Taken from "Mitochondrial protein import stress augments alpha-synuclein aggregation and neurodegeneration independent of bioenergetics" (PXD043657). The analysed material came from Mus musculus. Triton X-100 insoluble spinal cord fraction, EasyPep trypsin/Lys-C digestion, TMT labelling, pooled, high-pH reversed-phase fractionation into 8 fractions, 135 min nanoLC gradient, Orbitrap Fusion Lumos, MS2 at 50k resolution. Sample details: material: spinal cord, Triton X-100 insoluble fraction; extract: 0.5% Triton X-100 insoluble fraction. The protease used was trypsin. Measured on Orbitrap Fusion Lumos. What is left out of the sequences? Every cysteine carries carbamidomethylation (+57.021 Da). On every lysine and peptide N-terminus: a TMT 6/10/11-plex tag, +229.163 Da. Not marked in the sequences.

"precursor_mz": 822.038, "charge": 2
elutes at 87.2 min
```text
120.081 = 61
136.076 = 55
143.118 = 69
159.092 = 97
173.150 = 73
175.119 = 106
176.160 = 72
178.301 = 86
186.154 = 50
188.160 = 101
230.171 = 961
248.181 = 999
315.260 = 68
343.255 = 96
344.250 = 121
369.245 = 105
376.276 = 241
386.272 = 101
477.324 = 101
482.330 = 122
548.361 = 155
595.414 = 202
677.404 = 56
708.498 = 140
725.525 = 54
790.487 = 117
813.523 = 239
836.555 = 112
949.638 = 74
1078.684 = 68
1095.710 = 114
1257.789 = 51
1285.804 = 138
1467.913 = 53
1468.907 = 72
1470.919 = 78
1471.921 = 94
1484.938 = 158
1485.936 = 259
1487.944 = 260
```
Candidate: RLLLQLEATK [confident]
PTMs: only the fixed ones | Chemical formula: C69[13C]8H137N17[15N]2O19 | Intensity explained: 47% | Bonds covered: 7 of 9 | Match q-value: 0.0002 | Measured neutral mass: 1642.061 Da
What each peak is: 230.171 (tag ion) | 376.276 (y1) | 386.272 (b1) | 477.324 (y2) | 482.330 (b2-NH3) | 548.361 (y3) | 595.414 (b3-NH3) | 677.404 (y4) | 708.498 (b4-NH3) | 725.525 (b4) | 790.487 (y5) | 813.523 (precursor-NH3++) | 836.555 (b5-NH3) | 949.638 (b6-NH3) | 1078.684 (b7-NH3) | 1095.710 (b7) | 1257.789 (y9)